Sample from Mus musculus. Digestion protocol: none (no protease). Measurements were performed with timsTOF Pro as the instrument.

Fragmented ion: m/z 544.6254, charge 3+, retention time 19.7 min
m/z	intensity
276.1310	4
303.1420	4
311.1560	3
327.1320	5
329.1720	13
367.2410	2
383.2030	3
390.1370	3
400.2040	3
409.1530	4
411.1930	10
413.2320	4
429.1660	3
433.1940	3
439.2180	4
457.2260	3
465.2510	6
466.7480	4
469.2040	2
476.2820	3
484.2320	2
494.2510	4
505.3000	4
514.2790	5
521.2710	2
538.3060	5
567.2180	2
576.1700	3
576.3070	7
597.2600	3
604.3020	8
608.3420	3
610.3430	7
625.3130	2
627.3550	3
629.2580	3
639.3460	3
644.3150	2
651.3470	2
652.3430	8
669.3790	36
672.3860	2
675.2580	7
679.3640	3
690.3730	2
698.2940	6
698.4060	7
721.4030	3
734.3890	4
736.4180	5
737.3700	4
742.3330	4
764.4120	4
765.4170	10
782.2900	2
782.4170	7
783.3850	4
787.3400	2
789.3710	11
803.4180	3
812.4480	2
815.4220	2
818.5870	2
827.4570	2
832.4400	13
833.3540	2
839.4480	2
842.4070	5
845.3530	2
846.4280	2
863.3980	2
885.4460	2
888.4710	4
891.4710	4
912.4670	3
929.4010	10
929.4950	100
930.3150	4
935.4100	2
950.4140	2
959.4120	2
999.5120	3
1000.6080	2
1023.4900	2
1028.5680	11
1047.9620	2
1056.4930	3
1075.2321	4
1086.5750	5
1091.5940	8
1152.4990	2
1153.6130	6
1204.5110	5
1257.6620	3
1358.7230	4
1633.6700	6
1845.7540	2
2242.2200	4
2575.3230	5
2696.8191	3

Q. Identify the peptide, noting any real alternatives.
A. FQTNLVPYPRIHF
Probability correct: 0.99

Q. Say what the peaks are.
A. {"276.1310": "b2", "303.1420": "y2", "367.2410": "int(PRI)", "465.2510": "y7^2+", "576.3070": "a5", "604.3020": "b5", "627.3550": "int(PYPRI)", "652.3430": "y5-NH3", "669.3790": "y5", "734.3890": "y12-NH3^2+", "764.4120": "int(PYPRIH)", "782.4170": "b7-H2O", "783.3850": "b7-NH3", "815.4220": "y6-NH3", "832.4400": "y6", "912.4670": "y7-NH3", "929.4950": "y7", "1028.5680": "y8"}

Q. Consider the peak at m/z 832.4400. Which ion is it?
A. Peak m/z 832.4400 -> y6: the last 6 residues (YPRIHF), charge 1+.

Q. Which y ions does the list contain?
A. y2, y5, y6, y7 and y8.